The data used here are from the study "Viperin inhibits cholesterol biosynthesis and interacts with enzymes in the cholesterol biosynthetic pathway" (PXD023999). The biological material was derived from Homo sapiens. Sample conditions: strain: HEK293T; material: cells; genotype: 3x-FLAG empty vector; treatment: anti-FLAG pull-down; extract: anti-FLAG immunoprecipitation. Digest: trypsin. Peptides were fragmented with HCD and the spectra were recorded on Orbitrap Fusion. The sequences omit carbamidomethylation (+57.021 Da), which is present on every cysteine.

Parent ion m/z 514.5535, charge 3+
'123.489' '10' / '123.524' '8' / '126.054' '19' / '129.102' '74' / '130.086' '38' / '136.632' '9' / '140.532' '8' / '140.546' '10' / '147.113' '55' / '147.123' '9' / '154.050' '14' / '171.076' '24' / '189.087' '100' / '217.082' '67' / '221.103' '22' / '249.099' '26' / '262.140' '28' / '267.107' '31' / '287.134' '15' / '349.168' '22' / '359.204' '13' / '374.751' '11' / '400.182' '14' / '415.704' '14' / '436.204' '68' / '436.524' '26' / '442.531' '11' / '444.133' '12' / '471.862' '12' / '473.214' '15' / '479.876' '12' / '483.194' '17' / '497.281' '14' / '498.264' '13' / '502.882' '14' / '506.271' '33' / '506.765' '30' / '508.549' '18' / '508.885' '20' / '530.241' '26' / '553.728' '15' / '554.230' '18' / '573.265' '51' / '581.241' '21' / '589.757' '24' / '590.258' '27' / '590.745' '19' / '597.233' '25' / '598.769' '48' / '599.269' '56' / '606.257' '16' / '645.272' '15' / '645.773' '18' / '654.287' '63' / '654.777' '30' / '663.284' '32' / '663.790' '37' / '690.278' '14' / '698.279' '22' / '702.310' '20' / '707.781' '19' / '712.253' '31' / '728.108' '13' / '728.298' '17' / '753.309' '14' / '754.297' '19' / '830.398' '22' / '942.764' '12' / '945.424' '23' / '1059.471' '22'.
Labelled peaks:
147.113  y1 +K
262.140  y2 +D
349.168  y3 +S
436.204  y4 +S
573.265  y5 +H
287.134  y5(2+)
702.310  y6 +E
830.398  y7 +K
415.704  y7(2+)
945.424  y8 +D
473.214  y8(2+)
1059.471  y9 +N
530.241  y9(2+)
598.769  y10(2+) +H
663.284  y11(2+) +E
442.531  y11(3+)
217.082  b2 +SE
597.233  b5 +EHN
712.253  b6 +D
553.728  b9(2+) +KEH
698.279  b12(2+) +SSD
129.102  y1-H2O
130.086  y1-NH3
589.757  y10-H2O(2+)
590.258  y10-NH3(2+)
654.287  y11-H2O(2+)
654.777  y11-NH3(2+)
189.087  a2
508.549  precursor-H2O(3+)
508.885  precursor-NH3(3+)
249.099  internal EH-H2O
267.107  internal EH
554.230  b9(2+) isotope
599.269  y10(2+) isotope
663.790  y11(2+) isotope
Candidates:
  SEEHNDKEHSSDK: 0.99
Monoisotopic mass: 1540.6390 Da | Precursor error: -0.2 ppm | Intensity explained: 68% | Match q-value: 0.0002 | Organism: Homo sapiens | Precursor neutral mass: 1540.639 Da